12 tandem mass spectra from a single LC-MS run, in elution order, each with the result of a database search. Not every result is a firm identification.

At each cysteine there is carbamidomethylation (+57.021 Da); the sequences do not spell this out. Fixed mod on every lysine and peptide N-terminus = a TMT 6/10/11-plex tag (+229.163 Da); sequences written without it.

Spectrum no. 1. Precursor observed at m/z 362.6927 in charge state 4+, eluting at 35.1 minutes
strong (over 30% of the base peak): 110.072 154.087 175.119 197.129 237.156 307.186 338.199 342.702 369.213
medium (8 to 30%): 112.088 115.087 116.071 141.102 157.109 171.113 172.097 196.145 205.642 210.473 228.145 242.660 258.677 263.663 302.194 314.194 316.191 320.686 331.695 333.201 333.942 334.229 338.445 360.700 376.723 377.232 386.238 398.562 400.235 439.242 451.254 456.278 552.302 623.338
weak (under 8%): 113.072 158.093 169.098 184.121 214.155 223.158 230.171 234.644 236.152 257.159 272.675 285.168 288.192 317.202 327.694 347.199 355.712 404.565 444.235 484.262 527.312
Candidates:
* SRAS(+79.97)PATHRR (confidence 99%)
Peak identities:
H immonium	110.072
R-NH3 immonium	112.088
y1-H2O	157.109
y1-NH3	158.093
y1	175.119
tag ion	230.171
y3++	234.644
b2++	237.156
b3++	272.675
y4++	285.168
b4-H3PO4++	307.186
y2-NH3	314.194
b1	317.202
y5++	320.686
prec-H3PO4++++	338.199
b5-H3PO4++	355.712
y6-NH3++	360.700
y6++	369.213
y8-H3PO4++	439.242
y3-NH3	451.254
b2-NH3	456.278
b3-NH3	527.312
y4-NH3	552.302
y5-NH3	623.338

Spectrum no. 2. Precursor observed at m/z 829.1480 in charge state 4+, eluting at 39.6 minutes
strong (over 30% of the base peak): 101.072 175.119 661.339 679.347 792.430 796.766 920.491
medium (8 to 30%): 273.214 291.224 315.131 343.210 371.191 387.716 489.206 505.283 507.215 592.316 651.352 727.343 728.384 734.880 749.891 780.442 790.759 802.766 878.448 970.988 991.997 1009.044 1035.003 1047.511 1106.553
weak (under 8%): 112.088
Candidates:
* TSSSSLQADQANNNAPGPRPGSGSHRS(+79.97)PAR (confidence 70%)
* TSSSSLQADQANNNAPGPRPGSGS(+79.97)HRSPAR (confidence 10%)
* TSSSSLQADQANNNAPGPRPGS(+79.97)GSHRSPAR (confidence 10%)
Peak identities under the best match:
Q immonium	101.072
R-NH3 immonium	112.088
y1	175.119
int. QAD	315.131
y3	343.210
b3	505.283
b4	592.316
a5	651.352
b5-H2O	661.339
b5	679.347
b6	792.430
b7	920.491
b9	1106.553

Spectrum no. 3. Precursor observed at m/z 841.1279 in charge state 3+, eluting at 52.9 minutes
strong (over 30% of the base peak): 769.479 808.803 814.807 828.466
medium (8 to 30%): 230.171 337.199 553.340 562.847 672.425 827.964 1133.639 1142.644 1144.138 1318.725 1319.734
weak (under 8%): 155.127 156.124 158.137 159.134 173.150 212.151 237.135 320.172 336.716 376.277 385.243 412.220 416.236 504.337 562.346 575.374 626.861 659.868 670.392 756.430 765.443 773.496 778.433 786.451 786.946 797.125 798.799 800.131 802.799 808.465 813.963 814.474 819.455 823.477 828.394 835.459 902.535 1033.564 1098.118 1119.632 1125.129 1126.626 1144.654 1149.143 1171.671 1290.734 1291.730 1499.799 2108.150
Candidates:
* GEKELSSEPRT(+79.97)PPAQK (confidence 99%)
Peak identities:
tag ion	230.171
y4++	336.716
y1	376.277
y5++	385.243
b2	416.236
y2	504.337
y8-H3PO4++	553.340
y3	575.374
b8++	659.868
y4	672.425
y5	769.479
b3	773.496
b10++	786.451
prec-H3PO4+++	808.465
b11-H3PO4++	827.964
b11-H3PO4++ iso1	828.466
prec-NH3+++	835.459
b4	902.535
b7-H2O	1171.671
a8	1290.734
a8 iso1	1291.730
b8	1318.725
b8 iso1	1319.734

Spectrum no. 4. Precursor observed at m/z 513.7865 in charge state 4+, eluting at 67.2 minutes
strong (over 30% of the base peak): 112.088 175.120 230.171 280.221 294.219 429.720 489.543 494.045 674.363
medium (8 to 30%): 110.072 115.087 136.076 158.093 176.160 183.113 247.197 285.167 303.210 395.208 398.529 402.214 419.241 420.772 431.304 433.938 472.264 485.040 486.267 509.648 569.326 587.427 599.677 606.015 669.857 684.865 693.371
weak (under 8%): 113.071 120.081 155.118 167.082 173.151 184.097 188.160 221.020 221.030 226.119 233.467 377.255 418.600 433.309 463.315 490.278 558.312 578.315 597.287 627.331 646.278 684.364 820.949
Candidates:
* KPS(+79.97)SLGNRPSAPFR (confidence 70%)
* KPSS(+79.97)LGNRPSAPFR (confidence 25%)
Peak identities under the best match:
R-NH3 immonium	112.088
F immonium	120.081
y1-NH3	158.093
y1	175.120
tag ion	230.171
b1++	294.219
b3-H3PO4++	377.255
y3-NH3	402.214
y3	419.241
b4-H3PO4++	420.772
y4-H2O	472.264
y4	490.278
b1	587.427
y6	674.363
y13-H3PO4++	684.364
y13-H3PO4++ iso1	684.865

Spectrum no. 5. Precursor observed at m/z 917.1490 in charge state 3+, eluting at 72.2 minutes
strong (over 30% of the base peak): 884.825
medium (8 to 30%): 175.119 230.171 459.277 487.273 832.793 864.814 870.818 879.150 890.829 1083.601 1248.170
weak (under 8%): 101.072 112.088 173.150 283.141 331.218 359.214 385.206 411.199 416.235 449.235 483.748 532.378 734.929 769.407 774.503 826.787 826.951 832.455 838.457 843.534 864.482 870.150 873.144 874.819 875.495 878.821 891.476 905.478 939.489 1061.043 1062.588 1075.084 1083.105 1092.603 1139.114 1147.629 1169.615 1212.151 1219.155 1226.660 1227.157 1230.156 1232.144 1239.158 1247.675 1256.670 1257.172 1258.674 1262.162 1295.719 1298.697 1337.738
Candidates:
* EGAPGQQSTVLPREES(+79.97)LEKR (confidence 55%)
* EGAPGQQS(+79.97)TVLPREESLEKR (confidence 30%)
Peak identities under the best match:
Q immonium	101.072
R-NH3 immonium	112.088
y1	175.119
tag ion	230.171
b1	359.214
b2	416.235
a3	459.277
b3	487.273
y2	532.378
b6	769.407
y4	774.503
y5-H3PO4	843.534
b16-H3PO4++	939.489
y17-H3PO4++	1083.105

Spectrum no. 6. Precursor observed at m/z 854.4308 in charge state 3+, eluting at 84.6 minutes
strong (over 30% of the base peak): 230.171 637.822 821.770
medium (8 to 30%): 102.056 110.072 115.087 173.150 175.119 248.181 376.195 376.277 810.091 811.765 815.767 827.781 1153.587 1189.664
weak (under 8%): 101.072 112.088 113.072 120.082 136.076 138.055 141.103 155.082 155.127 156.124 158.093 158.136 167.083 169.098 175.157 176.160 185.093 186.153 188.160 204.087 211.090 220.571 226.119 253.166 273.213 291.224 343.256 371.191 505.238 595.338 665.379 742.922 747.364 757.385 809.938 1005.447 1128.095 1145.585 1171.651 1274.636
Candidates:
* KS(+79.97)SSLMDIREEELEGGSR (confidence 30%)
* KSS(+79.97)SLMDIREEELEGGSR (confidence 30%)
* KSSS(+79.97)LMDIREEELEGGSR (confidence 30%)
Peak identities under the best match:
E immonium	102.056
R-NH3 immonium	112.088
y1-NH3	158.093
y1	175.119
tag ion	230.171
y4	376.195
y5	505.238
b7-H3PO4++	595.338
y11++	637.822
y7	747.364
prec-H3PO4+++	821.770
y9	1005.447
b7-H3PO4	1189.664
y11	1274.636

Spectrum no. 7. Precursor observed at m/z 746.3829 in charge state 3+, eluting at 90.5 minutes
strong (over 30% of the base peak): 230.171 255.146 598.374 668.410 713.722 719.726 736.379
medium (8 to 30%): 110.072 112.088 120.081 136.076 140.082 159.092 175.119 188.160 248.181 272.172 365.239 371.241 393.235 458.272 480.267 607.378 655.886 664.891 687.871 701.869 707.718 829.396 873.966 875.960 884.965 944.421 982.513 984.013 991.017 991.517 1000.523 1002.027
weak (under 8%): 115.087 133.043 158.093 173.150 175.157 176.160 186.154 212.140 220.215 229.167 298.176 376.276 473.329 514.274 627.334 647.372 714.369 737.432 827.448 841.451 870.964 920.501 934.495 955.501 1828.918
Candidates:
* YSFSDDTKS(+79.97)PLSVPR (confidence 99%)
Peak identities:
R-NH3 immonium	112.088
F immonium	120.081
Y immonium	136.076
y1-NH3	158.093
y1	175.119
tag ion	230.171
y2-NH3	255.146
y2	272.172
int. PLS	298.176
a1	365.239
y3	371.241
b1	393.235
y4	458.272
b2	480.267
y9-H3PO4++	598.374
b3	627.334
y10-H3PO4++	655.886
y6	668.410
b8++	701.869
prec-H3PO4+++	713.722
b4	714.369
b9-H3PO4++	736.379
y7-H3PO4	737.432
b5	829.396
b11-H3PO4++	841.451
y14-H3PO4++	873.966
b12-H3PO4++	884.965
b13-H3PO4++	934.495
b6	944.421

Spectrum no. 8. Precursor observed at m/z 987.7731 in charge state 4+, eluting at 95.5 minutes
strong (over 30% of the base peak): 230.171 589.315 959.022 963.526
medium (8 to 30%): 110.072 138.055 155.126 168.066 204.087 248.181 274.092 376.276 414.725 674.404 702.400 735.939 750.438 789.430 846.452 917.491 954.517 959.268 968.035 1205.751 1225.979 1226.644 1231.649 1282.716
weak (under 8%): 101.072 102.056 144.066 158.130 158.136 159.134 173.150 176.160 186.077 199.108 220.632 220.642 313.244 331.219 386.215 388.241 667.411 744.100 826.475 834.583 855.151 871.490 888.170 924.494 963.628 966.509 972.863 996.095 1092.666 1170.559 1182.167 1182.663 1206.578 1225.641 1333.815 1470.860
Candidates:
* TGSNISGASSDVS(+79.97)LDEQYKHQLEETKK (confidence 75%)
* TGSNISGASS(+79.97)DVSLDEQYKHQLEETKK (confidence 10%)
* TGSNISGAS(+79.97)SDVSLDEQYKHQLEETKK (confidence 10%)
Peak identities under the best match:
Q immonium	101.072
E immonium	102.056
H immonium	110.072
tag ion	230.171
b1	331.219
y1	376.276
b2	388.241
b4	589.315
y7++	667.411
a5	674.404
b5	702.400
y8++	735.939
b6	789.430
y3	834.583
b7	846.452
b8	917.491
y4	963.628
y10++	996.095
y5	1092.666
y13++	1182.167
y13++ iso1	1182.663
y6	1205.751
b11	1206.578
y7	1333.815
y8	1470.860

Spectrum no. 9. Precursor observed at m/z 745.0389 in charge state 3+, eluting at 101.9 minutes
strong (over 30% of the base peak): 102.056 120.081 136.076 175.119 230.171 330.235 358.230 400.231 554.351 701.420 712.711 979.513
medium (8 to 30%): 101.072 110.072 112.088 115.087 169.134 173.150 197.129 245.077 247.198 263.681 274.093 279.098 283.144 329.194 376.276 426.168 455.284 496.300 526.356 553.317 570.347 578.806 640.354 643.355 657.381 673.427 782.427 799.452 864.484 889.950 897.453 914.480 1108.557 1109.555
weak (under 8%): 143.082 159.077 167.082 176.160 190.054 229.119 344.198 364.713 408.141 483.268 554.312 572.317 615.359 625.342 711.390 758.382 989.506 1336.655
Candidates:
* QPVFYDELDAASGS(+79.97)LRR (confidence 80%)
* QPVFYDELDAAS(+79.97)GSLRR (confidence 15%)
Peak identities under the best match:
Q immonium	101.072
E immonium	102.056
R-NH3 immonium	112.088
int. AA-CO	115.087
F immonium	120.081
Y immonium	136.076
int. AA	143.082
int. AS	159.077
int. PV-CO	169.134
y1	175.119
int. PV	197.129
int. LD	229.119
tag ion	230.171
int. DE	245.077
int. YD	279.098
y6-H3PO4++	329.194
a1	330.235
int. PVF	344.198
b1	358.230
y7-H3PO4++	364.713
y8-H3PO4++	400.231
int. YDE	408.141
int. FYD	426.168
b2	455.284
a3	526.356
b3	554.351
y5-H3PO4	570.347
y11-H3PO4++	578.806
y6-H3PO4	657.381
a4	673.427
b4	701.420
y8-H3PO4	799.452
b5	864.484
y9-H3PO4	914.480
b6	979.513
b7	1108.557
b9	1336.655

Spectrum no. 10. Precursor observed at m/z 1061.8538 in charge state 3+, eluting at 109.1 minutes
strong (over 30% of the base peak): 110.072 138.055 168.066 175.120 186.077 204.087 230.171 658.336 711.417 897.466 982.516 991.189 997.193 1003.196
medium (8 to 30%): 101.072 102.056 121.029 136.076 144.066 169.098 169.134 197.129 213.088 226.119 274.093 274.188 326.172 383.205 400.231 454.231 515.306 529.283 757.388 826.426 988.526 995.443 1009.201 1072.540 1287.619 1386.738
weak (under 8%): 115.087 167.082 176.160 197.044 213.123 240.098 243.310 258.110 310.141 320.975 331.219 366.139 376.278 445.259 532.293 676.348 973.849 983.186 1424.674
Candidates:
* SQSGS(+79.97)PAAPVEQVVIHTDTSGDPTLPQR (confidence 90%)
Peak identities:
Q immonium	101.072
E immonium	102.056
H immonium	110.072
y1	175.120
tag ion	230.171
int. PVE	326.172
y3-NH3	383.205
y3	400.231
b2	445.259
int. PVEQ	454.231
b3	532.293
b5-H3PO4	658.336
y6	711.417
b8-H3PO4	897.466
b8	995.443
y12	1287.619
y13	1424.674

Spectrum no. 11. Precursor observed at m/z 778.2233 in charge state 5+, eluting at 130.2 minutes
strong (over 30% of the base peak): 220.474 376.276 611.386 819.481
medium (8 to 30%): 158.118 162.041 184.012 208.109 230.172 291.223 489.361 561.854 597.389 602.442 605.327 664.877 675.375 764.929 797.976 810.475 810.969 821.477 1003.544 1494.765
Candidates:
* RRPTPATLVLTSDQSS(+79.97)PEIDEDRIPNSLLK (confidence 55%)
* RRPTPATLVLTSDQS(+79.97)SPEIDEDRIPNSLLK (confidence 15%)
* RRPTPATLVLTS(+79.97)DQSSPEIDEDRIPNSLLK (confidence 5%)
* RRPTPATLVLTSDQSSPEIDEDRIPNS(+79.97)LLK (confidence 5%)
Peak identities under the best match:
tag ion	230.172
y1	376.276
y2	489.361
b8++	561.854
y3	602.442
b9++	611.386
y11++	764.929
b13-H2O++	810.475
b13-NH3++	810.969
b13++	819.481
y12++	821.477

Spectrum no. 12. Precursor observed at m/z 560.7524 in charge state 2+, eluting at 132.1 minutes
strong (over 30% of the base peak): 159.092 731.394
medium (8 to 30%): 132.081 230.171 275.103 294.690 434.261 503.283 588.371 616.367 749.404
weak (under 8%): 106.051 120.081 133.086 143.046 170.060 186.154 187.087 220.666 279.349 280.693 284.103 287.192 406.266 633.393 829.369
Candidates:
* GFS(+79.97)LDWS (confidence 99%)
Peak identities:
y1	106.051
F immonium	120.081
W immonium	159.092
tag ion	230.171
b1	287.192
a2	406.266
b2	434.261
b3-H3PO4	503.283
b4-H3PO4	616.367
b5-H3PO4	731.394
b5	829.369

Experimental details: The sample comes from Mus musculus. Experimental condition: method: TMT labelled, phosphopeptide enrichment, LC-MS/MS. Proteolysis: trypsin. Fragmentation mode: HCD.